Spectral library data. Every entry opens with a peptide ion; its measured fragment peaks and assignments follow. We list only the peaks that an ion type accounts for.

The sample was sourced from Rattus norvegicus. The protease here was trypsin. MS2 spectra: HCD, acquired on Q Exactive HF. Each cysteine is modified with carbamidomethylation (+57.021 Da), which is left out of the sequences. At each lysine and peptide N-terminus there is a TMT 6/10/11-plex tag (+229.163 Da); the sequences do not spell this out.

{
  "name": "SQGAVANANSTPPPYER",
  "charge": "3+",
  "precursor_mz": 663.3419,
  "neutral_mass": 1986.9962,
  "peakList": {"136.076": [385, "immonium Y"], "158.092": [659, "y1-NH3"], "171.114": [458, "internal AV"], "175.119": [1897, "y1"], "186.088": [1936, "internal QG"], "230.171": [1925, "intact tag"], "242.150": [3931, "internal AVA"], "257.124": [787, "internal QGA"], "299.172": [747, "internal GAVA"], "304.163": [418, "y2"], "331.170": [1697, "y5²⁺"], "379.697": [1838, "y6²⁺"], "502.282": [807, "b3"], "556.290": [515, "b4-NH3"], "564.279": [1898, "y4"], "573.321": [5220, "b4"], "584.277": [382, "internal PPPYE"], "661.331": [3191, "y5"], "672.391": [5298, "b5"], "741.365": [720, "y6-NH3"], "743.427": [3992, "b6"], "758.385": [10000, "y6"], "857.471": [2666, "b7"], "859.433": [1392, "y7"], "928.496": [1208, "b8"], "946.460": [1338, "y8"], "1042.541": [810, "b9"], "1060.503": [1273, "y9"]}
}
Chance of being right: 0.99

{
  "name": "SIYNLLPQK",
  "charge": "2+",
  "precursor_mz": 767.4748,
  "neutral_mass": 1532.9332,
  "peakList": {"101.071": [505, "immonium Q"], "136.076": [1291, "immonium Y"], "230.171": [5852, "intact tag"], "317.204": [1675, "b1"], "376.276": [4469, "y1"], "402.295": [561, "a2"], "430.288": [1960, "b2"], "593.352": [1151, "b3"], "601.389": [10000, "y3"], "707.394": [2363, "b4"], "714.476": [1633, "y4"], "758.473": [652, "precursor-H2O²⁺"], "758.965": [1699, "precursor-NH3²⁺"], "792.487": [729, "a5"], "820.478": [3200, "b5"], "827.550": [465, "y5"], "933.563": [3887, "b6"], "941.601": [546, "y6"], "1104.662": [944, "y7"]}
}
Chance of being right: 0.99

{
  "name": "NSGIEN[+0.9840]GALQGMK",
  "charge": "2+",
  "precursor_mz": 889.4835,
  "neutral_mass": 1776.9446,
  "peakList": {"230.170": [3967, "intact tag"], "344.214": [1676, "b1"], "376.276": [2558, "y1"], "403.250": [300, "a2"], "431.246": [982, "b2"], "488.268": [1058, "b3"], "507.319": [554, "y2"], "564.338": [2419, "y3"], "573.356": [738, "a4"], "601.351": [1965, "b4"], "675.369": [308, "y4-NH3"], "692.400": [1157, "y4"], "702.401": [364, "a5"], "730.395": [2996, "b5"], "805.484": [578, "y5"], "845.422": [10000, "b6"], "876.525": [260, "y6"], "880.476": [1384, "precursor-H2O²⁺"], "880.973": [2894, "precursor-NH3²⁺"], "902.443": [271, "b7"], "933.540": [9115, "y7"], "973.482": [587, "b8"], "1031.544": [365, "y8-NH3"], "1048.568": [2400, "y8"], "1086.569": [615, "b9"], "1177.610": [1063, "y9"], "1186.625": [268, "a10"], "1214.626": [630, "b10"], "1271.652": [291, "b11"], "1347.716": [450, "y11"], "1402.683": [371, "b12"], "1403.693": [405, "b12 iso1"], "1434.742": [569, "y12"]}
}
Chance of being right: 0.99

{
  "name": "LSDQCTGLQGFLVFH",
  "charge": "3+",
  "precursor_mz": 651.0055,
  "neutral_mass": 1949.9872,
  "peakList": {"101.071": [5119, "immonium Q"], "110.072": [5542, "immonium H"], "120.081": [9667, "immonium F"], "133.044": [3522, "immonium C(cam)"], "156.077": [9985, "y1"], "230.170": [8498, "intact tag"], "303.146": [10000, "y2"], "343.255": [4440, "b1"], "402.210": [2494, "y3"], "515.296": [2083, "y4"], "545.314": [7657, "b3"], "673.374": [7453, "b4"], "719.389": [4294, "y6"], "830.428": [3244, "y7-NH3"], "833.399": [3119, "b5"], "991.475": [7080, "b7"]}
}
Chance of being right: 0.99